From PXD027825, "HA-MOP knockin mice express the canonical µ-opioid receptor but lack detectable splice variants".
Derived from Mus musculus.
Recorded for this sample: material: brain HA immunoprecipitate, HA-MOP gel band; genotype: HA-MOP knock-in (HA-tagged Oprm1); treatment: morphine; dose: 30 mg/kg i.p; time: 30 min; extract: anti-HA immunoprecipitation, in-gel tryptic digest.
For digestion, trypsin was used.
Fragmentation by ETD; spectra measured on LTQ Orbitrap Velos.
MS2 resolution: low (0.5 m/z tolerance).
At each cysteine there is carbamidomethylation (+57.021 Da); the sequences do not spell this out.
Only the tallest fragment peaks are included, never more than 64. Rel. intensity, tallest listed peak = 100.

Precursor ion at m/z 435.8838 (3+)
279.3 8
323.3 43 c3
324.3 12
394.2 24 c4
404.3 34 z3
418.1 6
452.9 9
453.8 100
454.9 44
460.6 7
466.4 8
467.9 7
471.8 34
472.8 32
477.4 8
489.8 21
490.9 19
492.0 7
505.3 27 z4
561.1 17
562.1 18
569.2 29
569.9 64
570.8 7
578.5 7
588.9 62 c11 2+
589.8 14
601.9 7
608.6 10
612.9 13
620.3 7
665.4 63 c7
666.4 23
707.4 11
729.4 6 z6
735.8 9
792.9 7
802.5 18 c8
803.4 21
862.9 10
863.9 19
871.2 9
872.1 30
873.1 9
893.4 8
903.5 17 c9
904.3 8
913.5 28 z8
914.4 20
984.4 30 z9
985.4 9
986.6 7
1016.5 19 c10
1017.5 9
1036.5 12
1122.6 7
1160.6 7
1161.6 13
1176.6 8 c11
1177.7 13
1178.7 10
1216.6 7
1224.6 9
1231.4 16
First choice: APHASPSHTLCK (very high)
Modifications: only the fixed ones; Chemical formula: C55H88N18O17S; Precursor error: +0.0 ppm; Intensity explained: 32%; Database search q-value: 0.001; Neutral mass: 1304.630 Da